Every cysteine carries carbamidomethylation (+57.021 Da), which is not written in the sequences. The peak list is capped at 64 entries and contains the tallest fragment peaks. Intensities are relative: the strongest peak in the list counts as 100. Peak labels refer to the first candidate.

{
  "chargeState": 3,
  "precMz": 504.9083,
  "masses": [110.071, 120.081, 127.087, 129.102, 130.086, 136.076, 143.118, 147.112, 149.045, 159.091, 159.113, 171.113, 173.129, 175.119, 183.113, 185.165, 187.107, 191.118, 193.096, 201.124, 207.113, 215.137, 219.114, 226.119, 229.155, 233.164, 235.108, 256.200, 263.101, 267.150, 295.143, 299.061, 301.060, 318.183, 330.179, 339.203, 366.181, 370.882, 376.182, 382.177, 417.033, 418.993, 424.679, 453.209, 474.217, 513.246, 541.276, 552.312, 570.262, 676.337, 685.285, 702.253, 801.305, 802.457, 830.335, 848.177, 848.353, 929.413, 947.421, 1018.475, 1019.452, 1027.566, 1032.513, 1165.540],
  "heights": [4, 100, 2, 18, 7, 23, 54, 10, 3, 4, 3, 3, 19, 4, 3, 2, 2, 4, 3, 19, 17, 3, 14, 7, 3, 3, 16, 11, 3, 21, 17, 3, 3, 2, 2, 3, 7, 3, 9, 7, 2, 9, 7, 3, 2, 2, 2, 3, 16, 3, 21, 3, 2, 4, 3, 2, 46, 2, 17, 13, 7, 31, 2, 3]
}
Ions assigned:
imm(H) 110.071
imm(F) 120.081
y1-H2O 129.102
y1-NH3 130.086
imm(Y) 136.076
internal AV-CO 143.118
y1 147.112
internal AV 171.113
a2 173.129
b2-H2O 183.113
internal FA-CO 191.118
b2 201.124
internal SF-CO 207.113
internal FA 219.114
internal SF 235.108
internal FF-CO 267.150
internal FF 295.143
internal FAV 318.183
b3-H2O 330.179
internal FFA 366.181
y4 376.182
internal SFF 382.177
y8++ 424.679
y9++ 474.217
y5 513.246
y6 570.262
y7 685.285
y8-H2O 830.335
y8 848.353
y9-H2O 929.413
y9 947.421
y10 1018.475
y11 1165.540
Peptide: LSFFAVYDGHGGDK (prob. 99%)
Backbone bonds with an ion: 10 of 13
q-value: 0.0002
Neutral mass: 1511.703 Da
Residues the ladder does not order: L1-S2, G11-D13

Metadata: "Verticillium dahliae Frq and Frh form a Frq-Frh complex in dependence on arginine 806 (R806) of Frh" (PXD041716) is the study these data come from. The sample originates from Verticillium dahliae JR2. Protein digestion was performed with trypsin. The data come from Q Exactive HF. The peak lists were processed by MaxQuant, which moves fragments of known charge to their 1+ m/z.